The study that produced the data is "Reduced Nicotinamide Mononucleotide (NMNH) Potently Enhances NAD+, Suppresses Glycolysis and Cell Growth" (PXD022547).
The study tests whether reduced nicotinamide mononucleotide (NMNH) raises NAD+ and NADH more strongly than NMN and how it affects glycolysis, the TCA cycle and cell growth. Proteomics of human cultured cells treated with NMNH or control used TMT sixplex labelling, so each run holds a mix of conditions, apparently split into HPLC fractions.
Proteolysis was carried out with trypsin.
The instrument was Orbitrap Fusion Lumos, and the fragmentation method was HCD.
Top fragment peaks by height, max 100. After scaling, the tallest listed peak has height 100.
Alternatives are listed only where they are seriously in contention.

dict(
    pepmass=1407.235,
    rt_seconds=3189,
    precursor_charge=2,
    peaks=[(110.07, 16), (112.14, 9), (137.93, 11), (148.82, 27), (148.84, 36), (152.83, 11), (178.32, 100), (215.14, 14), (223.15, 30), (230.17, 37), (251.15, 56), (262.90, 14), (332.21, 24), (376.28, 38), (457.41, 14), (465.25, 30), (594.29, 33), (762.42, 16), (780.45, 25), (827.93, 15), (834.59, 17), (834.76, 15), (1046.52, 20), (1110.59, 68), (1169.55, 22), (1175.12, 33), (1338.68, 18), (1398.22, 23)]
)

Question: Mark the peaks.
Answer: y1 376.28 | y4 780.45 | y7 1169.55 | y9++ 827.93 | y14++ 1110.59 | y15++ 1175.12 | y18++ 1338.68 | b2 251.15 | b4 465.25 | b5 594.29 | b9 1046.52 | y4-H2O 762.42 | b3-H2O 332.21 | a2 223.15 | prec-H2O++ 1398.22 | imm H 110.07 | cleaved tag 230.17

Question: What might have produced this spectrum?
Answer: {"HLVDEPQNLIK[TMT6plex]QNC[Carbamidomethyl]DQFEK[TMT6plex]": "99%"}